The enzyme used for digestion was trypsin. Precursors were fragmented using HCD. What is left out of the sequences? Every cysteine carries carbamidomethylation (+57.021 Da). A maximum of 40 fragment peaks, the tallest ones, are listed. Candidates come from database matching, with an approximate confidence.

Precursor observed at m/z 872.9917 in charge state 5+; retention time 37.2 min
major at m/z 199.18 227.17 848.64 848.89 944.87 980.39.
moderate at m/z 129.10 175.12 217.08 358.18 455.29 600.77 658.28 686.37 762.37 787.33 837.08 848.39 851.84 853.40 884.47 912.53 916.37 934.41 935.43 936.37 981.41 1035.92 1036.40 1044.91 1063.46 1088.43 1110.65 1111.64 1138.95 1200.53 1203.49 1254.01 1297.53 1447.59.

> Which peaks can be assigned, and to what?
- 175.12: y1
- 199.18: a2
- 217.08: SE internal
- 227.17: b2
- 358.18: PLM(+15.99) internal
- 455.29: b4
- 600.77: y10 2+
- 658.28: y11 2+
- 762.37: y6
- 787.33: y13 2+
- 851.84: y14 2+
- 884.47: b16 2+
- 912.53: b8
- 916.37: y15 2+
- 934.41: y8
- 936.37: y16-NH3 2+
- 944.87: y16 2+
- 980.39: y17 2+
- 1035.92: y18-H2O 2+
- 1036.40: y18-NH3 2+
- 1044.91: y18 2+
- 1063.46: y9
- 1088.43: y19 2+
- 1110.65: b10
- 1138.95: y20 2+
- 1200.53: y10
- 1203.49: y21 2+
- 1254.01: y22 2+
- 1297.53: y23 2+
- 1447.59: y26 2+

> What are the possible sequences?
LILDVEKTPTPLM(+15.99)ANDSTETSEAGEEEEDHEGDSENKER (very high, 99%)

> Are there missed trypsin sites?
Yes, 2: after K7 and K37.

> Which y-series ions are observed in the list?
y1, y6, y8, y9, y10, y11, y13, y14, y15, y16, y17, y18, y19, y20, y21, y22, y23 and y26.

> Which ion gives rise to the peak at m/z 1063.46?
m/z 1063.46 is due to y9, that is, the last 9 residues (EGDSENKER), charge 1+.